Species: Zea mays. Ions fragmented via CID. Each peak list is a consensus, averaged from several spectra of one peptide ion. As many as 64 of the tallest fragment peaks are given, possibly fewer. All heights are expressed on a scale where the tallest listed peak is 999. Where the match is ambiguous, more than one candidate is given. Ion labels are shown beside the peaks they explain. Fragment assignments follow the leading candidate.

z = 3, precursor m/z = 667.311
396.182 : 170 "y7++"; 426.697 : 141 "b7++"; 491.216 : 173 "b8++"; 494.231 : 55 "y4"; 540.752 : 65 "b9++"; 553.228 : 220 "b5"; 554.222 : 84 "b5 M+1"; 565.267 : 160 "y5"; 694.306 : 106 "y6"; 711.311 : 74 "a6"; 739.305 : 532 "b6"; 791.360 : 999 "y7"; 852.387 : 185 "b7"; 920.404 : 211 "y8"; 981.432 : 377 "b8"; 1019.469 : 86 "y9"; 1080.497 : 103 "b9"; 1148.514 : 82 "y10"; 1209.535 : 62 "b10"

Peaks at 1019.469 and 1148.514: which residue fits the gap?
Peak-to-peak difference 129.045; matches glutamate (E), residue mass 129.043.

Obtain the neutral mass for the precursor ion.
1998.911 Da. Working: subtract the proton mass 1.00728 from the m/z, then multiply by 3.

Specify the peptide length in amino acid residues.
Peptide length = 17 residues.

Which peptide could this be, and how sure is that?
1) HETGQWIEVEPEAMSTR [0.99]

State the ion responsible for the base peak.
The ion at m/z 791.360 is y7, corresponding to the last 7 residues (PEAMSTR), charge 1+.